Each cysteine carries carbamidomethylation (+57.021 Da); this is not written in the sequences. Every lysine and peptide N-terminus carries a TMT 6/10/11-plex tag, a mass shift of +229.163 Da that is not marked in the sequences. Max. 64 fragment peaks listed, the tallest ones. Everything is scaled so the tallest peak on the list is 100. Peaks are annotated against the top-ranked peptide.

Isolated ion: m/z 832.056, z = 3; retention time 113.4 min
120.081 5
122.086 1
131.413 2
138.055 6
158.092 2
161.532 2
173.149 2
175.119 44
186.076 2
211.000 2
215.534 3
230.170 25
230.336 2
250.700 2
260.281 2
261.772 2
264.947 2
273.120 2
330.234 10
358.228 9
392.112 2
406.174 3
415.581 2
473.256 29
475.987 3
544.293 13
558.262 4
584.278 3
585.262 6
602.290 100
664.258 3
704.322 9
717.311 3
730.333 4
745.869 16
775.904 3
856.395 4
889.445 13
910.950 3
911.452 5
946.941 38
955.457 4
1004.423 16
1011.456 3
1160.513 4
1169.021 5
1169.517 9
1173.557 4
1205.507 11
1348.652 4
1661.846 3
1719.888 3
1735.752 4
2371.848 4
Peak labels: 175.119 = y1 +R, 602.290 = y5, 717.311 = y6 +D, 745.869 = y14^2, 1011.456 = y19^2, 358.228 = b1 +Q, 473.256 = b2 +D, 544.293 = b3 +A, 704.322 = b4 +C, 1004.423 = b7 +QGD, 1205.507 = b10 +SGG, 946.941 = b16^2, 1160.513 = b20^2, 158.092 = y1-NH3, 273.120 = y2-NH3, 584.278 = y5-H2O, 585.262 = y5-NH3, 856.395 = y7-NH3, 955.457 = y8-NH3, 1173.557 = y10-NH3, 330.234 = a1, 120.081 = immonium F, 230.170 = cleaved tag
Proposed sequence: QDACQGDSGGVFAVRDPNTDR (confidence 90%)
PTMs: only the fixed ones; Elemental formula: C98[13C]4H161N32[15N]O38S; Bond coverage: 9 of 20; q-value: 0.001; Taxon: Homo sapiens; Precursor neutral mass: 2493.146 Da; Residues the ladder does not order: Q5-D7, S8-G10, V11-R15, P17-D20

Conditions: The analysed material came from Homo sapiens. Cleaved with trypsin. The measurements used Q Exactive as the mass spectrometer and HCD for fragmentation.